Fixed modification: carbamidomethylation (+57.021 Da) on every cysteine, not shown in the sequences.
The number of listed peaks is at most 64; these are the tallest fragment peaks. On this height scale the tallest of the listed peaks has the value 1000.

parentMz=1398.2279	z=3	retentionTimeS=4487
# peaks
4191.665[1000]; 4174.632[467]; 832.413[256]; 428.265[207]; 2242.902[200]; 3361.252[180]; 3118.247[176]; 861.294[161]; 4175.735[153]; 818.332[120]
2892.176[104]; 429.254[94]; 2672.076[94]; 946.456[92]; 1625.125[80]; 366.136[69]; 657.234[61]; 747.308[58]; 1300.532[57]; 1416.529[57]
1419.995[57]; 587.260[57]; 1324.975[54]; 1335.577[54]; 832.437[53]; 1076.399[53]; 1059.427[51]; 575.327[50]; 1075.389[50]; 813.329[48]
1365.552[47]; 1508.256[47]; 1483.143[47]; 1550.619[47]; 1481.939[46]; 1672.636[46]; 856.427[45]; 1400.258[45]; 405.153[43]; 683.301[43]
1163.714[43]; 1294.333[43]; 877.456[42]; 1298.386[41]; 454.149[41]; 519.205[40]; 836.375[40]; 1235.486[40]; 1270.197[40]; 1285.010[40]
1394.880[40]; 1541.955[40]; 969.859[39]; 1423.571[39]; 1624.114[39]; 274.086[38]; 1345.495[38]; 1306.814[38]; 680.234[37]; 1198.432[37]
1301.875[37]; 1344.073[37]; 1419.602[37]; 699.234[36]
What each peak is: y4 = 428.265 | y5 = 575.327 | y7 = 832.413 | y8 = 946.456 | y18 = 2242.902 | y23 = 2672.076 | y25 = 2892.176 | y27 = 3118.247 | b6 = 587.260 | b7 = 747.308 | b8 = 818.332 | b30 = 3361.252 | y27-H2O 2+ = 1550.619 | FNPC internal = 519.205
Proposed peptides:
- TAEGVECAPCPEGYTGDGVQCDDVDECQFNPCFPGVR	90%
PTMs: only the fixed ones | Molecular formula: C172H254N48O65S5 | Calculated monoisotopic mass: 4191.6649 Da | Mass error: -0.7 ppm | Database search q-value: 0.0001 | Precursor neutral mass: 4191.662 Da | Order taken from the database: T1-E6, P9-C10, P11-E12, G13-Y14, T15-V19, Q20-F29, P31-C32, P34-R37

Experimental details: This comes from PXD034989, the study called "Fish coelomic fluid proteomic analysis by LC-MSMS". Peptides were produced with trypsin as the protease. MS used: timsTOF Pro.